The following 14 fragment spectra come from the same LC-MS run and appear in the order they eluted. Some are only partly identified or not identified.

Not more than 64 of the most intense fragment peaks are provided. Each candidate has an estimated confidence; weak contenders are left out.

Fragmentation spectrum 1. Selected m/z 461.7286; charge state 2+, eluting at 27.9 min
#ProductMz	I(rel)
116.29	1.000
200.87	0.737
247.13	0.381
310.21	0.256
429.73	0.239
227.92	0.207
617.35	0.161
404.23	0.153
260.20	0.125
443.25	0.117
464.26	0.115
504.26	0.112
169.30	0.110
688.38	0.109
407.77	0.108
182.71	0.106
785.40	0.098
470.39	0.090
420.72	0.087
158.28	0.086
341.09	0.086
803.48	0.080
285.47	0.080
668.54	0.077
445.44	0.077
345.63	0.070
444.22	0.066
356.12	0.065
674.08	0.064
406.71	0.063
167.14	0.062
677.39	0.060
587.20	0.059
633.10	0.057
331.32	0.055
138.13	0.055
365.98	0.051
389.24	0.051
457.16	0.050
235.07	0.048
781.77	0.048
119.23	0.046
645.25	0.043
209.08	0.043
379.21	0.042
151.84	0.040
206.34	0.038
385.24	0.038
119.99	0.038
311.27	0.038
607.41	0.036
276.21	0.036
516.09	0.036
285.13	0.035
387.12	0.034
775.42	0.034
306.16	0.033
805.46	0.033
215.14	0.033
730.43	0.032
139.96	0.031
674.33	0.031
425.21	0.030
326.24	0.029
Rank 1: M(ox)SALDQ(deam)LK 90%
Calculated monoisotopic mass: 921.4477 Da
Mass error: -5.5 ppm
Intensity explained: 15%
Neutral mass: 921.443 Da
Residues the ladder does not order: L7-K8
What each peak is: 429.73 [prec-CH4SO 2+]; 617.35 [y5]; 260.20 [y2]; 504.26 [y4]; 688.38 [y6]; 389.24 [y3]; 235.07 [b2]; 645.25 [b6-H2O]; 379.21 [y7-H2O 2+]; 775.42 [y7]

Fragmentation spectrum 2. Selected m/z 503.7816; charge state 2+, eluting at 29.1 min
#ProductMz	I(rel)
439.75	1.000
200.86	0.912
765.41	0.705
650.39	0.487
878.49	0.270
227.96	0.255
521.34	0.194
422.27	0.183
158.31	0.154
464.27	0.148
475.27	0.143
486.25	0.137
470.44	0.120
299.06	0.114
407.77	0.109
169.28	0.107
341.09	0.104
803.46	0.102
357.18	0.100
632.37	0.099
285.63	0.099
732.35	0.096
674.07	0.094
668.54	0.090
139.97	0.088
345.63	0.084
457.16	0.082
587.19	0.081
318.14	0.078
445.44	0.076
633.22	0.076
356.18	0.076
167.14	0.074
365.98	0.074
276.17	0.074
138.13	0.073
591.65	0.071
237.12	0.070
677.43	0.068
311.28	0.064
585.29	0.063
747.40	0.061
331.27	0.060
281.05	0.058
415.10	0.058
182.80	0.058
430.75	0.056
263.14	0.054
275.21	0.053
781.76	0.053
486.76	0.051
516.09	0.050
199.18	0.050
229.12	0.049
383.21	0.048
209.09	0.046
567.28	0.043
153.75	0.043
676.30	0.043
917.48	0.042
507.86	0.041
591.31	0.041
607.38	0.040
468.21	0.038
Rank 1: GALDEVFKK 99%
Calculated monoisotopic mass: 1005.5495 Da
Mass error: -0.8 ppm
Intensity explained: 46%
Neutral mass: 1005.549 Da
Residues the ladder does not order: none
What each peak is: 439.75 [y7 2+]; 765.41 [y6]; 650.39 [y5]; 878.49 [y7]; 521.34 [y4]; 422.27 [y3]; 475.27 [y8 2+]; 357.18 [b4]; 632.37 [y5-H2O]; 732.35 [b7]; 276.17 [internal FK]; 585.29 [b6]; 747.40 [y6-H2O]; 430.75 [y7-H2O 2+]; 275.21 [y2]; 229.12 [internal LD]; 383.21 [y6 2+]; 567.28 [b6-H2O]; 468.21 [b5-H2O]

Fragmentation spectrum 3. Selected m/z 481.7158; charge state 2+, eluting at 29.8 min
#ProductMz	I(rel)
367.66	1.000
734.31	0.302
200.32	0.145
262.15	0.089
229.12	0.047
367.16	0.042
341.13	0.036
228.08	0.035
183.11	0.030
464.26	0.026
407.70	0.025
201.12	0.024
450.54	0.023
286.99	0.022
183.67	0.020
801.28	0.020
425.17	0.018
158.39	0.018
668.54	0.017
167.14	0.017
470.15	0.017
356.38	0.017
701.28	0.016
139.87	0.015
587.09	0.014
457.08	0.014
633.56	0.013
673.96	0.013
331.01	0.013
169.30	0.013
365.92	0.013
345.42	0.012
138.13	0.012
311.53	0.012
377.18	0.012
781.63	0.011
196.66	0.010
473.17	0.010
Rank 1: IDPC[+58.0055]VN[+0.9840]SR 60%
Neutral mass: 961.417 Da
What each peak is: 367.66 [y6 2+]; 734.31 [y6]; 262.15 [y2]; 229.12 [b2]; 201.12 [a2]; 425.17 [y7 2+]; 701.28 [b6]; 377.18 [y3]; 473.17 [internal DPC[+58.0055]V]

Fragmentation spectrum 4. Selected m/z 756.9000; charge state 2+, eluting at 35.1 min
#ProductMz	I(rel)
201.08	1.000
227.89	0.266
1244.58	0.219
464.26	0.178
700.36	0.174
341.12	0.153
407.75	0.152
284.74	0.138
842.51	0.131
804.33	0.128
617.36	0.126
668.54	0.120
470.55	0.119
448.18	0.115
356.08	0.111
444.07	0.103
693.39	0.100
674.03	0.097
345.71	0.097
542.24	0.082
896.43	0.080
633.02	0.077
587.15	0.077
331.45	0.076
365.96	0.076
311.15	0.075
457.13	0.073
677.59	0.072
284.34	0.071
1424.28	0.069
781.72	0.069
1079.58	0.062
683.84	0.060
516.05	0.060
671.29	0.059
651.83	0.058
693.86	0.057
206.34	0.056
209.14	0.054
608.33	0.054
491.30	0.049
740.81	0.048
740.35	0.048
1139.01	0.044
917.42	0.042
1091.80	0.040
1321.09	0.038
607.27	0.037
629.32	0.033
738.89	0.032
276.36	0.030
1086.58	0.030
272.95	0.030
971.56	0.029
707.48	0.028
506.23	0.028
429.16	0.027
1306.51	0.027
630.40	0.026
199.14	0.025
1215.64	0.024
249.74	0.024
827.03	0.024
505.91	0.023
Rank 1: LPSEN(deam)EPKPPLYK 90%
Calculated monoisotopic mass: 1511.7872 Da
Mass error: -1.1 ppm
Intensity explained: 15%
Neutral mass: 1511.785 Da
Residues the ladder does not order: P7-K8, P9-Y12
What each peak is: 700.36 [y12 2+]; 842.51 [y7]; 617.36 [y5]; 542.24 [b5]; 896.43 [b8]; 683.84 [b12 2+]; 671.29 [b6]; 651.83 [y11 2+]; 1086.58 [y9]; 971.56 [y8]; 1215.64 [y10]

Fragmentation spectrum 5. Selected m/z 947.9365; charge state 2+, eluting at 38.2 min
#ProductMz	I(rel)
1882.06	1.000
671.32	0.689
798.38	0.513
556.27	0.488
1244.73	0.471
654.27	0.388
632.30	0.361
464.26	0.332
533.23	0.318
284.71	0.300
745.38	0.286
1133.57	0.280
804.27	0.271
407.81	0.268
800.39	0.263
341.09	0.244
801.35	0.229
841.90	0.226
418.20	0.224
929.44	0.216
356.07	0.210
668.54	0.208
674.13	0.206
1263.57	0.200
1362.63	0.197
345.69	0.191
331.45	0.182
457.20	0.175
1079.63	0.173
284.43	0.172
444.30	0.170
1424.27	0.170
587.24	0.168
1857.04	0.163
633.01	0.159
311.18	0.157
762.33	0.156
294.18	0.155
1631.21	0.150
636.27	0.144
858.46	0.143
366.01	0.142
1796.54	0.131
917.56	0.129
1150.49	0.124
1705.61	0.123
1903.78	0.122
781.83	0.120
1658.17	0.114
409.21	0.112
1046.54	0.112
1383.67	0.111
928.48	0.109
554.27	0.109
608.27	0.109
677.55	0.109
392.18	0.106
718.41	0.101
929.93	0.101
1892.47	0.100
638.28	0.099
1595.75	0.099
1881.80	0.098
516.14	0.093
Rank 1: N(deam)PSPDSYSSTLIVDADGR 95%
Calculated monoisotopic mass: 1893.8592 Da
Mass error: -0.4 ppm
Intensity explained: 23%
Neutral mass: 1893.858 Da
Residues the ladder does not order: N1-P2, P4-D5, S6-Y7, S9-T10, A15-R18
What each peak is: 798.38 [y15 2+]; 632.30 [y6]; 533.23 [y5]; 745.38 [y7]; 1133.57 [y11]; 841.90 [y16 2+]; 418.20 [y4]; 1263.57 [b12]; 1362.63 [b13]; 858.46 [y8]; 1150.49 [b11]; 1046.54 [y10]; 1383.67 [y13]; 1595.75 [y15]

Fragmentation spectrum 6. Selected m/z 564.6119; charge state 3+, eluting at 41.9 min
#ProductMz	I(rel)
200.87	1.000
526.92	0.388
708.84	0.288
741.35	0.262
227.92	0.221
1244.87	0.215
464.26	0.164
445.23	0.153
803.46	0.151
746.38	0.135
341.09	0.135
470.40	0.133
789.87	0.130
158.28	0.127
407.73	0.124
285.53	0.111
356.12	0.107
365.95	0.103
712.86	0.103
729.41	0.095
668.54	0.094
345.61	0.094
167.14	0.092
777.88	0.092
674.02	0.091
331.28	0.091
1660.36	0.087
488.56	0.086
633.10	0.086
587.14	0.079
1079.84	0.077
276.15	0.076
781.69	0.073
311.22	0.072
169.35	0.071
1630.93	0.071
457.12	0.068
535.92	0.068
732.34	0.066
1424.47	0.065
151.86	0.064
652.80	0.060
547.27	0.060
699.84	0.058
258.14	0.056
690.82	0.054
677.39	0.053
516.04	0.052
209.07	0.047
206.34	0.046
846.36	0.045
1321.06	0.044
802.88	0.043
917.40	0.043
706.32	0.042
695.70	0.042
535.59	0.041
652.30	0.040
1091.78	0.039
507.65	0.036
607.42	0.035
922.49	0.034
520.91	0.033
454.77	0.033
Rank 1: LPTGSVFHFSEVN(deam)EK 70%
Neutral mass: 1690.814 Da
What each peak is: 526.92 [y14 3+]; 708.84 [b13 2+]; 741.35 [y13 2+]; 789.87 [y14 2+]; 276.15 [y2]; 732.34 [y13-H2O 2+]; 699.84 [b13-H2O 2+]; 258.14 [y2-H2O]; 690.82 [y12 2+]; 706.32 [y6]

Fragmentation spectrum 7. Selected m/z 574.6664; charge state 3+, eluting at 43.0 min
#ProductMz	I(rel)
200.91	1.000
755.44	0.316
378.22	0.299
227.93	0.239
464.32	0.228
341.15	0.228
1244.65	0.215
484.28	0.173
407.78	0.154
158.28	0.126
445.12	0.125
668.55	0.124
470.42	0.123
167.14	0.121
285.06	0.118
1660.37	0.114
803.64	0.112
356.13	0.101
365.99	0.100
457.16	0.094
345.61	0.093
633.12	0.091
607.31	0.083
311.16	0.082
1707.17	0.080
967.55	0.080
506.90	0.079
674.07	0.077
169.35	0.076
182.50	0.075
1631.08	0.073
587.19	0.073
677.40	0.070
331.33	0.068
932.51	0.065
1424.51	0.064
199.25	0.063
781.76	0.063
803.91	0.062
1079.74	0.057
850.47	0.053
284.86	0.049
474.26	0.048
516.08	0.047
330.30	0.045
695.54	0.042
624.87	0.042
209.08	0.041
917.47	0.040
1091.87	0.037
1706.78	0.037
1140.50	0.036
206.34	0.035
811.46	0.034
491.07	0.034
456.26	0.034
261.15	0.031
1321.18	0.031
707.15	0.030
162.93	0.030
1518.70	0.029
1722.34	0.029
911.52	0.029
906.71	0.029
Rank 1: AALAAAVAATGVPALVQ(deam)AR 40%
Neutral mass: 1720.977 Da
What each peak is: 755.44 [y7]; 378.22 [y7 2+]; 967.55 [b12]; 850.47 [b11-H2O]; 474.26 [y4]; 811.46 [b10]; 456.26 [y9 2+]; 911.52 [y9]

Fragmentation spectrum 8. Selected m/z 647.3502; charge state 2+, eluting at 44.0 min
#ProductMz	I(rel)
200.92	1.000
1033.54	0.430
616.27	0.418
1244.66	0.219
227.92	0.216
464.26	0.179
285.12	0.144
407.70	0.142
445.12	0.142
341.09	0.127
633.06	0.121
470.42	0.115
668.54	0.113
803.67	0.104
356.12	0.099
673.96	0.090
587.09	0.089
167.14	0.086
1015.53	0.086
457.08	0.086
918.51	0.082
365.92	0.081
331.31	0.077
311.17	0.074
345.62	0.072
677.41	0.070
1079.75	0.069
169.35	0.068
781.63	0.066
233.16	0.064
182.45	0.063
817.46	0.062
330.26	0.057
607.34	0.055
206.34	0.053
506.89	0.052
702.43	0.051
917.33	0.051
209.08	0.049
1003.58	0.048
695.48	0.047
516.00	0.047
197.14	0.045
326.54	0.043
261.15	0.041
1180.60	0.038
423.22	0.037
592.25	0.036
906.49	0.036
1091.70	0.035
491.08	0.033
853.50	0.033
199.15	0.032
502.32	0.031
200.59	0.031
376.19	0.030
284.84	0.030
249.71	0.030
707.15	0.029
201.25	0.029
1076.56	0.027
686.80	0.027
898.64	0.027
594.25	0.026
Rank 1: LFDTN(deam)SLELLK 85%
Calculated monoisotopic mass: 1292.6864 Da
Mass error: -0.4 ppm
Intensity explained: 15%
Neutral mass: 1292.686 Da
Residues the ladder does not order: S6-L7, E8-K11
What each peak is: 1033.54 [y9]; 1015.53 [y9-H2O]; 918.51 [y8]; 233.16 [a2]; 817.46 [y7]; 702.43 [y6]; 1180.60 [y10]; 592.25 [b5]; 502.32 [y4]; 376.19 [b3]

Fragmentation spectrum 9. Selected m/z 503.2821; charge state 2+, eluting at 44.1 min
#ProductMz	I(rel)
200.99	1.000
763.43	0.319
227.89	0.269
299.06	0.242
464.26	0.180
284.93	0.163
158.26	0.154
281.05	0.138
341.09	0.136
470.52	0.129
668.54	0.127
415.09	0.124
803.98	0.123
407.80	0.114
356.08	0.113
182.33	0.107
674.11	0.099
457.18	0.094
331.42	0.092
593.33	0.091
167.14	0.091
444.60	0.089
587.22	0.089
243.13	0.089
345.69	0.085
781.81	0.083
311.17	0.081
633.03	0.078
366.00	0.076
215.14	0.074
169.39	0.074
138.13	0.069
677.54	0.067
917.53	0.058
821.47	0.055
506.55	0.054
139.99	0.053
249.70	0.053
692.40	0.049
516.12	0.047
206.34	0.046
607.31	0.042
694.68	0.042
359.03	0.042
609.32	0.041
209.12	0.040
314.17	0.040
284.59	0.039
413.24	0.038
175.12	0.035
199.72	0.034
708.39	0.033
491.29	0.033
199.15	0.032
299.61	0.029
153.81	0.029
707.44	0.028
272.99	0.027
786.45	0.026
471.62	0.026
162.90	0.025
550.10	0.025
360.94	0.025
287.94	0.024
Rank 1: LEAVIN(deam)AFK 25%
Neutral mass: 1004.550 Da
What each peak is: 763.43 [y7]; 593.33 [y5]; 243.13 [b2]; 215.14 [a2]; 692.40 [y6]; 314.17 [b3]; 413.24 [b4]

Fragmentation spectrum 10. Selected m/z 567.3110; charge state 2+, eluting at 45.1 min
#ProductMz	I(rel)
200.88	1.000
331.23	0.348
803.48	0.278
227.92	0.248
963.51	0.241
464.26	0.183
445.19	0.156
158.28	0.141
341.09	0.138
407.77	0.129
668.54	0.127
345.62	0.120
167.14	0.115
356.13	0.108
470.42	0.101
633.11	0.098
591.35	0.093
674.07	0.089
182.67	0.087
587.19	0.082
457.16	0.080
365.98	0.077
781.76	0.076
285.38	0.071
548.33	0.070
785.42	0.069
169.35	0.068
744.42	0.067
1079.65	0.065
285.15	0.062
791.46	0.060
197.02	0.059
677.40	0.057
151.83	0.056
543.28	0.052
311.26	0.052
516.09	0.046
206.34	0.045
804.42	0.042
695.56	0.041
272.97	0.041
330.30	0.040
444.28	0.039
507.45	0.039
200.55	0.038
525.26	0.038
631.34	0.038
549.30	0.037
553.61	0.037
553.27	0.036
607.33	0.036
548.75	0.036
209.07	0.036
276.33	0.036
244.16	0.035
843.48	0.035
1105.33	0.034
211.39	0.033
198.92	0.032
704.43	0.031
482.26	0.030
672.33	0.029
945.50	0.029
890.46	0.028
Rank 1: GLGN(deam)SLFISPK 85%
Calculated monoisotopic mass: 1132.6128 Da
Mass error: -4.7 ppm
Intensity explained: 13%
Neutral mass: 1132.607 Da
Residues the ladder does not order: G1-L2, G3-N4, I8-S9, P10-K11
What each peak is: 963.51 [y9]; 591.35 [y5]; 785.42 [b8-H2O]; 791.46 [y7]; 543.28 [b6]; 444.28 [y4]; 525.26 [b6-H2O]; 244.16 [y2]; 704.43 [y6]; 482.26 [y9 2+]; 672.33 [b7-H2O]; 945.50 [y9-H2O]; 890.46 [b9]

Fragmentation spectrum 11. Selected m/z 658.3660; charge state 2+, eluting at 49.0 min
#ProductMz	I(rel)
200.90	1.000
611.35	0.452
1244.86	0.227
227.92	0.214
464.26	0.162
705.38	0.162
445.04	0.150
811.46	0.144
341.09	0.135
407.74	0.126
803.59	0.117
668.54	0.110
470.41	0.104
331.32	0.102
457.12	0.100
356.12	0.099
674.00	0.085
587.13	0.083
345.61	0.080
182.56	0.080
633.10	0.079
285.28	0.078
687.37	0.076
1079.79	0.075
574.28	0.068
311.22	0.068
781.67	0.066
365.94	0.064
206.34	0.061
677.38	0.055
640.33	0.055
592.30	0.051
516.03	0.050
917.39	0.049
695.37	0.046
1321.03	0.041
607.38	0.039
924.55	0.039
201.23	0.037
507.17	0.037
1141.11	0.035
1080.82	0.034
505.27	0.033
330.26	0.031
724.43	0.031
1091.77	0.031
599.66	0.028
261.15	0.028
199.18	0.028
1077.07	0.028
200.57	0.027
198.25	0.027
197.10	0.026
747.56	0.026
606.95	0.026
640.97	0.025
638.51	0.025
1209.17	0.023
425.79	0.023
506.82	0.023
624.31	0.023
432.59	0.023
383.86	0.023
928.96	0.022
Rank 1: YDIISLPPQ(deam)IR 70%
Neutral mass: 1314.717 Da
What each peak is: 611.35 [y5]; 705.38 [b6]; 811.46 [y7]; 687.37 [b6-H2O]; 574.28 [b5-H2O]; 677.38 [a6]; 592.30 [b5]; 924.55 [y8]; 505.27 [b4]; 724.43 [y6]

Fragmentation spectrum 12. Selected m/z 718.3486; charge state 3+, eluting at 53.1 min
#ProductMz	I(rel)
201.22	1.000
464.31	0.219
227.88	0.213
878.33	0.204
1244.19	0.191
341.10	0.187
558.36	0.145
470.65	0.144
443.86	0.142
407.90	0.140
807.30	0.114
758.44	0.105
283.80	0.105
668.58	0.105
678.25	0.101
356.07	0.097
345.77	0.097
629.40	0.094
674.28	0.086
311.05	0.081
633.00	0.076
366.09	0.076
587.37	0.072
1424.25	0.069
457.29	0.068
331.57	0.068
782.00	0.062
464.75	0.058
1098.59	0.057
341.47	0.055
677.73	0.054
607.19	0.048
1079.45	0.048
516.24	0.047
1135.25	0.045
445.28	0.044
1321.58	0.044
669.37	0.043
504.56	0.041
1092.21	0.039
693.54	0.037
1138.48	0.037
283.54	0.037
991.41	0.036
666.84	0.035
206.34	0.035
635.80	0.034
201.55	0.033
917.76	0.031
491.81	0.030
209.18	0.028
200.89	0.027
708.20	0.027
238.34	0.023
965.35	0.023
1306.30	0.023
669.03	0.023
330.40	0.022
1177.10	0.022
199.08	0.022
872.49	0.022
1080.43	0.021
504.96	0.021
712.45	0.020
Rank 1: IALFIAEGGPEC[+58.0055]FQQKTEN 55%
Neutral mass: 2152.024 Da
What each peak is: 558.36 [b5]; 758.44 [b7]; 629.40 [b6]; 1098.59 [b11]; 445.28 [b4]; 872.49 [b9]

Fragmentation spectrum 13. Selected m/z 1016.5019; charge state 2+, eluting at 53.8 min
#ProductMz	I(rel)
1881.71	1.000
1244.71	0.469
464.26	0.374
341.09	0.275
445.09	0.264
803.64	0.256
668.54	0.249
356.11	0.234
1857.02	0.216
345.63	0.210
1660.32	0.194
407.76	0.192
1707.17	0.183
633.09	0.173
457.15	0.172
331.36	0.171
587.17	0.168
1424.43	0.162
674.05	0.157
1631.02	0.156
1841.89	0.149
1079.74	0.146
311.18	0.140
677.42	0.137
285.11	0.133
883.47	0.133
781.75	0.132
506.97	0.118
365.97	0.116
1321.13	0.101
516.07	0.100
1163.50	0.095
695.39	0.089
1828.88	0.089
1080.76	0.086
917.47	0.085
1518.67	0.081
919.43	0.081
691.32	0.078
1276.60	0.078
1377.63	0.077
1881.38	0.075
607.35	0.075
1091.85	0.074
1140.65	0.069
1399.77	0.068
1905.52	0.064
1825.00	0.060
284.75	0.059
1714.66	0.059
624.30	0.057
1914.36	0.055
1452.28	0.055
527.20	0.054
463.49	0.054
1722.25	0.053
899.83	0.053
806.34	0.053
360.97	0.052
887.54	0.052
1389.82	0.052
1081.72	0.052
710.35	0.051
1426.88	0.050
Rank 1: DVVVLETLEDIDKDQ(deam)DGK 35%
Neutral mass: 2030.989 Da
What each peak is: 1163.50 [y10]; 1828.88 [b16]; 919.43 [y8]; 691.32 [y6]; 1276.60 [y11]; 1377.63 [y12]; 806.34 [y7]

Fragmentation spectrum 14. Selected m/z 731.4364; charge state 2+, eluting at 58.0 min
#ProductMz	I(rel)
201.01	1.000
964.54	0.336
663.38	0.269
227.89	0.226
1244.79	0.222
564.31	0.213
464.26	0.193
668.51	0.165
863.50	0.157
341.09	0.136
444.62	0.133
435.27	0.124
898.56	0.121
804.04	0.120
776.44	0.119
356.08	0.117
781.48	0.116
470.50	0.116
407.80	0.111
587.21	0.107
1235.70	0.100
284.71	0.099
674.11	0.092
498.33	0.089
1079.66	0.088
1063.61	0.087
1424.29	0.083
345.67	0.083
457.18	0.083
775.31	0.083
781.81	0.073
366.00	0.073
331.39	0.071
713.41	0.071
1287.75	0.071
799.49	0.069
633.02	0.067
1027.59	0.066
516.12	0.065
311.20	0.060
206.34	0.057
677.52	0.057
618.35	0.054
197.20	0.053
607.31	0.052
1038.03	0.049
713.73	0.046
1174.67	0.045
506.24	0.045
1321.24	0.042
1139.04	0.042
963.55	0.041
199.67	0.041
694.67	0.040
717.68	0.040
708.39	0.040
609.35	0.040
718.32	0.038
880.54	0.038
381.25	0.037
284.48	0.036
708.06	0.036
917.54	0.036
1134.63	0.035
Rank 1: LITAVTSLVQ(deam)FLR 99%
Calculated monoisotopic mass: 1460.8603 Da
Mass error: -1.4 ppm
Intensity explained: 30%
Neutral mass: 1460.858 Da
Residues the ladder does not order: T3-A4, S7-L8
What each peak is: 964.54 [y8]; 663.38 [y5]; 564.31 [y4]; 863.50 [y7]; 435.27 [y3]; 898.56 [b9]; 781.48 [b8-H2O]; 1235.70 [y11]; 498.33 [b5]; 1063.61 [y9]; 1287.75 [b12]; 799.49 [b8]; 1027.59 [b10]; 618.35 [y11 2+]; 1174.67 [b11]; 609.35 [y11-H2O 2+]; 880.54 [b9-H2O]; 381.25 [b4-H2O]

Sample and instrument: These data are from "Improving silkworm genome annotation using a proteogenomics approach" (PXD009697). organism=Bombyx mori. Proteogenomic reannotation of the silkworm genome using about 9.8 million mass spectra pooled from earlier proteomics analyses of many silkworm tissues (silk glands, gonads, head, brain, endocrine glands, hemolymph, fat body, embryo) of domestic silkworm and posterior silk gland of wild silkworm. Spectra were searched to find new genes, splice variants and corrected gene models. Proteins extracted, separated by SDS-PAGE, in-gel digested; peptides analysed by shotgun nanoflow LC-MS/MS on an Ettan MDLC system coupled to an LTQ-Orbitrap. The proteins underwent trypsin digestion. Note that the instrument was LTQ Orbitrap.